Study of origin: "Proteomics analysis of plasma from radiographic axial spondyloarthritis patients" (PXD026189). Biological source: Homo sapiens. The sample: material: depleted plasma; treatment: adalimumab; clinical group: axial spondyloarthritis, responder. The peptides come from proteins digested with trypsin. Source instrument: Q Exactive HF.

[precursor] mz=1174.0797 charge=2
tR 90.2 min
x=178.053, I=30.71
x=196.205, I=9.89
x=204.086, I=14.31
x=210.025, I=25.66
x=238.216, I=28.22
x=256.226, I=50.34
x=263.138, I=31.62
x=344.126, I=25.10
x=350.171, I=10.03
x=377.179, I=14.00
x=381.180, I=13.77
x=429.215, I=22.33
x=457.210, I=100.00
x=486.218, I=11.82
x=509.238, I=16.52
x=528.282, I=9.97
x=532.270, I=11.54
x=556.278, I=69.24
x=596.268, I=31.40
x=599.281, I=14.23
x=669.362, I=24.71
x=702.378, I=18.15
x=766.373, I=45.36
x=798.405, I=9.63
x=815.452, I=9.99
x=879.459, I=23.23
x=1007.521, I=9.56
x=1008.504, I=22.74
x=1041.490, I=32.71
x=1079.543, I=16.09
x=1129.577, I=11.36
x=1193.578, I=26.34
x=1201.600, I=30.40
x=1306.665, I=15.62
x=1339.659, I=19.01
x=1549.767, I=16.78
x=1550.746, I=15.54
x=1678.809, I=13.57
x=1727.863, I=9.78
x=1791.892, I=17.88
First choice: C[+39.9949]SLLVLENELNAELGLSGASM[+15.9949]K [leaning]
Neutral mass: 2346.145 Da
Fragment assignments:
x=178.053, I=30.71, label=?
x=196.205, I=9.89, label=?
x=204.086, I=14.31, label=?
x=210.025, I=25.66, label=?
x=238.216, I=28.22, label=?
x=256.226, I=50.34, label=?
x=263.138, I=31.62, label=?
x=344.126, I=25.10, label=b3+
x=350.171, I=10.03, label=?
x=377.179, I=14.00, label=?
x=381.180, I=13.77, label=y3+
x=429.215, I=22.33, label=a4+
x=457.210, I=100.00, label=b4+
x=486.218, I=11.82, label=internal LENE
x=509.238, I=16.52, label=y5+
x=528.282, I=9.97, label=a5+
x=532.270, I=11.54, label=y6-CH4SO+
x=556.278, I=69.24, label=b5+
x=596.268, I=31.40, label=y6+
x=599.281, I=14.23, label=?
x=669.362, I=24.71, label=b6+
x=702.378, I=18.15, label=y8-CH4SO+
x=766.373, I=45.36, label=y8+
x=798.405, I=9.63, label=b7+
x=815.452, I=9.99, label=?
x=879.459, I=23.23, label=y9+
x=1007.521, I=9.56, label=?
x=1008.504, I=22.74, label=y10+
x=1041.490, I=32.71, label=b9+
x=1079.543, I=16.09, label=y11+
x=1129.577, I=11.36, label=y12-CH4SO+
x=1193.578, I=26.34, label=y12+
x=1201.600, I=30.40, label=?
x=1306.665, I=15.62, label=y13+
x=1339.659, I=19.01, label=b12+
x=1549.767, I=16.78, label=y15+
x=1550.746, I=15.54, label=?
x=1678.809, I=13.57, label=y16+
x=1727.863, I=9.78, label=?
x=1791.892, I=17.88, label=y17+